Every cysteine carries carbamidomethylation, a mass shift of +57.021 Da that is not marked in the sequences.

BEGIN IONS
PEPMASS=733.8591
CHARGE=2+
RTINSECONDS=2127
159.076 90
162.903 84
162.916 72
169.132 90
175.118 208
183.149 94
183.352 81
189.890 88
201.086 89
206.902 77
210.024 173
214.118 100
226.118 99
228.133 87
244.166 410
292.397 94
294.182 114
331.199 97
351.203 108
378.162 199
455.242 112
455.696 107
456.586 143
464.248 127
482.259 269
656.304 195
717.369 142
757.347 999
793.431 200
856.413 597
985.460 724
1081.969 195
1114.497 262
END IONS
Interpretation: (pyro)-QIKEEVTSGSSYR
Posterior probability: 0.99
PTMs: cyclisation to pyroglutamate on the N-terminus
Chemical formula: C62H99N17O24
Error: -0.8 ppm
Cleavages seen: 6 of 12
Stretches of unproven order: Q1-K3, S8-Y12
Interpreted peaks:
| m/z | ion |
|---|---|
| 175.118 | y1+ |
| 464.248 | b4-H2O+ |
| 482.259 | b4+ |
| 656.304 | y6+ |
| 757.347 | y7+ |
| 856.413 | y8+ |
| 985.460 | y9+ |
| 1114.497 | y10+ |

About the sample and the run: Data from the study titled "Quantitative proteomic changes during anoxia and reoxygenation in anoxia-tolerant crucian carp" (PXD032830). Experimental condition: organism: Carassius carassius. Protein cleavage by trypsin. The mass spectrometer used for acquisition was Q Exactive.